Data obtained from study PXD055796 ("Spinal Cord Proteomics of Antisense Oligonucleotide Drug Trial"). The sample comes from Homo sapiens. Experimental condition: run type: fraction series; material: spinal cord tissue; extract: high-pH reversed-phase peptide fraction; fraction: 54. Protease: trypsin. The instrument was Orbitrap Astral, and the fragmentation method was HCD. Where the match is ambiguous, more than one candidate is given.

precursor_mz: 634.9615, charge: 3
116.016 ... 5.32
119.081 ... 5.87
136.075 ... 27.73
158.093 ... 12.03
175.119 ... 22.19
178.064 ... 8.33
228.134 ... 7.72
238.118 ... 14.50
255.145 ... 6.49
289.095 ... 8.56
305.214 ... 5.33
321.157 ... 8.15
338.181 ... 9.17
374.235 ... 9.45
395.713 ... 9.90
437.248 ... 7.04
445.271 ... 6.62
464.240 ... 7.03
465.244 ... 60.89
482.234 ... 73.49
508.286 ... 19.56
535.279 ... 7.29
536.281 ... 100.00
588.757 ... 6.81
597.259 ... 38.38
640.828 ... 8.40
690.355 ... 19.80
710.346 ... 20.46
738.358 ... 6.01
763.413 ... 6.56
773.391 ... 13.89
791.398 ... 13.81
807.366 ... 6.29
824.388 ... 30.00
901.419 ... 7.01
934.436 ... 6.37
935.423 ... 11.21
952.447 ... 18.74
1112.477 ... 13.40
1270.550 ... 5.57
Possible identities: {"[TMTpro]-C[Carbamidomethyl]APGTC[Carbamidomethyl]QNLDGSYR": "high"}
Modifications: a TMTpro tag on the N-terminus, carbamidomethylation on C1 and carbamidomethylation on C6
Chemical formula: C71[13C]7H124N22[15N]2O27S2
Calculated mass: 1901.8685 Da
Mass error: -3.0 ppm
Matched intensity: 84%
Cleavages seen: 12 of 13
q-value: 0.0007
Order taken from the database: G11-S12
Annotated peaks: [(536.281, "b2"), (482.234, "y4"), (465.244, "b1"), (597.259, "y5"), (824.388, "y7"), (136.075, "imm. Y"), (175.119, "y1"), (710.346, "y6"), (690.355, "b4"), (508.286, "a2"), (952.447, "y8"), (773.391, "b5-H2O"), (791.398, "b5"), (1112.477, "y9"), (158.093, "y1-NH3"), (935.423, "y8-NH3"), (338.181, "y2"), (289.095, "int(C[Carbamidomethyl]Q)"), (321.157, "y2-NH3"), (228.134, "int(NL)"), (437.248, "a1"), (763.413, "a5"), (934.436, "y8-H2O"), (807.366, "y7-NH3"), (1270.550, "y11"), (305.214, "whole tag")]